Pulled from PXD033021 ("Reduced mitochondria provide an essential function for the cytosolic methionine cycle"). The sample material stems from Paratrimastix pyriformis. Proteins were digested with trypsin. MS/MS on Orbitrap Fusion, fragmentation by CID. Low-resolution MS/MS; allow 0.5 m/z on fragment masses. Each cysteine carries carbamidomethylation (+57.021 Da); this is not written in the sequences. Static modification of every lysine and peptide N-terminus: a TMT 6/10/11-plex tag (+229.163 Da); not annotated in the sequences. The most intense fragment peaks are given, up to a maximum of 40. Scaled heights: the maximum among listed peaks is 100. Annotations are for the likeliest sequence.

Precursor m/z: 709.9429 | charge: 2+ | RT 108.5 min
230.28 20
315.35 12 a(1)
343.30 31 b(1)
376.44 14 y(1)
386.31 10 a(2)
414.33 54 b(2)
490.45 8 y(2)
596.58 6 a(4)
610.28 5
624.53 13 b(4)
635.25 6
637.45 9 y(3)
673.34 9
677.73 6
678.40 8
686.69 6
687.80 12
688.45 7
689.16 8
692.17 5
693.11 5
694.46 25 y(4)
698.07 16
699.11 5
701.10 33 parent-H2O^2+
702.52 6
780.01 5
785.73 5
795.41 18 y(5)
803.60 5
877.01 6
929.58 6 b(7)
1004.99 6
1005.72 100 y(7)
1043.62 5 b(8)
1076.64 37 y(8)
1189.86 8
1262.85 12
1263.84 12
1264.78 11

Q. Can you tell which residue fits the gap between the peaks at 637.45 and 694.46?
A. They sit 57.01 apart, and that matches glycine (G) (residue mass 57.02).

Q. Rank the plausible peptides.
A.
1) LAPLTGFNK [0.99]

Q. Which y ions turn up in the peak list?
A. y1, y2, y3, y4, y5, y7 and y8.